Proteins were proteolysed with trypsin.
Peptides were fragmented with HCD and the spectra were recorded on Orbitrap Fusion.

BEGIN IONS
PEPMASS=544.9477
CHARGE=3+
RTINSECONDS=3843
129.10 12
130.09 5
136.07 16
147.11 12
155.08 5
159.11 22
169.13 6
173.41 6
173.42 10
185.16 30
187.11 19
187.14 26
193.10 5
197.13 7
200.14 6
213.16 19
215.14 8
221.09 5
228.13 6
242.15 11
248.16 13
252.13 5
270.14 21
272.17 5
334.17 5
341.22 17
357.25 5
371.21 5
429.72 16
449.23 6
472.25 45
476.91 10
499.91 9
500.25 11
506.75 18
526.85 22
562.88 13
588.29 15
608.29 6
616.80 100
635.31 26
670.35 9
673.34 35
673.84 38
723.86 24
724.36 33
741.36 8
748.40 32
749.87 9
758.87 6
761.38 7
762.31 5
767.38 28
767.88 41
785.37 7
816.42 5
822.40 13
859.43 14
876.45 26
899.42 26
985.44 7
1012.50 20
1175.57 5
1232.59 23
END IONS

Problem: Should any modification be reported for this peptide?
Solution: Modifications to report: none.

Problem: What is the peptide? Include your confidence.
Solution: VSTIGYLNDHDAVTK
Confidence: 99%

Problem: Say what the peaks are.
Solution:
616.80,y11++
767.88,y14++ 13C
673.84,y12++ 13C
673.34,y12++
724.36,y13++ 13C
767.38,y14++
899.42,y8
187.14,int. TI-CO
723.86,y13++
1232.59,y11
159.11,a2
270.14,b3-H2O
1012.50,y9
187.11,b2
506.75,y9++
136.07,imm Y
588.29,y10++
248.16,y2
129.10,y1-H2O
147.11,y1
670.35,y6
215.14,int. TI
785.37,y7
197.13,int. TI-H2O
449.23,y12+++
228.13,int. LN
200.14,int. LN-CO
608.29,b11++
130.09,y1-NH3
193.10,int. GY-CO
1175.57,y10
334.17,int. IGY
221.09,int. GY
Another precursor seems to contribute: VLQLYPNNK/2 at m/z 544.81, with b2 213.16, b3 341.22, y4 472.25, y5 635.31, y6 748.40, y7 876.45